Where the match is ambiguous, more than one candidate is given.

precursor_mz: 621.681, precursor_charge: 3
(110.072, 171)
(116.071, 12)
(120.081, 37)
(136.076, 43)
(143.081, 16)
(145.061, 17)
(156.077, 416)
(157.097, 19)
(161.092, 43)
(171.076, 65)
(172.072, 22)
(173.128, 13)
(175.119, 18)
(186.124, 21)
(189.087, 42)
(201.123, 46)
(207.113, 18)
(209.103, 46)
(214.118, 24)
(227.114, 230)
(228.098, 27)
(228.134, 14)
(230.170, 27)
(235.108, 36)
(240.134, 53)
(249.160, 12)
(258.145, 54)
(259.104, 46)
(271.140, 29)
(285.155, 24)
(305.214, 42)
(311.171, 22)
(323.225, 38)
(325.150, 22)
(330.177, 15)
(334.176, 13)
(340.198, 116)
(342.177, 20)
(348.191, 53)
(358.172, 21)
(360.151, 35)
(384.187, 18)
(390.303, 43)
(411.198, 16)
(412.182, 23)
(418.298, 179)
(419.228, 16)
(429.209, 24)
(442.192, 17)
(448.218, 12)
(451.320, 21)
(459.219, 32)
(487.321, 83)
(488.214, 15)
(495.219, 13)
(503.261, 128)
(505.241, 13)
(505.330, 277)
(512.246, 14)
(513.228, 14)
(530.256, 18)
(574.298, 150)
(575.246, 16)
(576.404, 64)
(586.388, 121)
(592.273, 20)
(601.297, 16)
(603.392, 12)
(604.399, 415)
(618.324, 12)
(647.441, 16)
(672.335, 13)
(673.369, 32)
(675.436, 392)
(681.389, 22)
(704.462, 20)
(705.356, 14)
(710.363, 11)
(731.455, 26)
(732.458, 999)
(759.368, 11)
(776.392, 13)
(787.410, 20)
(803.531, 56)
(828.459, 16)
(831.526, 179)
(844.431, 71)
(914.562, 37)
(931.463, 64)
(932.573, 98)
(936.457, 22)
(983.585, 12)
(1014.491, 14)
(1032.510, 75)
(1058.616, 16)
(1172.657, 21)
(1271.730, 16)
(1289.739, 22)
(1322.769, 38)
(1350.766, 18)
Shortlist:
1. (+304.21)-ISVAGVTSGNVAYLAH (very strong, 99%)
Monoisotopic mass: 1862.0223 Da | Share of listed intensity explained: 87% | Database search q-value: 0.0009 | Protein's organism: Python bivittatus | Precursor neutral mass: 1862.021 Da
Fragment assignments:
- imm. H, 110.072
- imm. Y, 136.076
- internal SG, 145.061
- y1, 156.077
- internal GV, 157.097
- internal TS-CO, 161.092
- internal TS-H2O, 171.076
- internal GN, 172.072
- internal VT-CO, 173.128
- internal NV-CO, 186.124
- internal TS, 189.087
- internal VT, 201.123
- internal AY-CO, 207.113
- y2-H2O, 209.103
- internal NV, 214.118
- y2, 227.114
- internal VAG, 228.134
- internal AY, 235.108
- internal SVA-H2O, 240.134
- internal SVA, 258.145
- internal SGN, 259.104
- internal GNV, 271.140
- internal NVA, 285.155
- tag ion, 305.214
- internal VAY, 334.176
- y3, 340.198
- internal GNVA, 342.177
- internal AYL, 348.191
- internal SGNV, 358.172
- internal TSGN, 360.151
- a1, 390.303
- b1, 418.298
- internal AYLA, 419.228
- internal NVAY, 448.218
- b2-H2O, 487.321
- y4, 503.261
- b2, 505.330
- y5, 574.298
- a3, 576.404
- b3-H2O, 586.388
- b3, 604.399
- a4, 647.441
- y6, 673.369
- b4, 675.436
- a5, 704.462
- b5, 732.458
- y7, 787.410
- a6, 803.531
- b6, 831.526
- y8, 844.431
- b7-H2O, 914.562
- y9, 931.463
- b7, 932.573
- y10-H2O, 1014.491
- y10, 1032.510
- b9-H2O, 1058.616
- b10-H2O, 1172.657
- b11-H2O, 1271.730
- b11, 1289.739

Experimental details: The sample is from Python bivittatus. Sample details: material: heart ventricle tissue; mixed: pooled feeding timepoints (TMT multiplex). Peptides were generated by digestion with trypsin. MS used: Q Exactive HF-X. Fragment peaks have been charge-reduced to 1+ wherever their charge could be determined.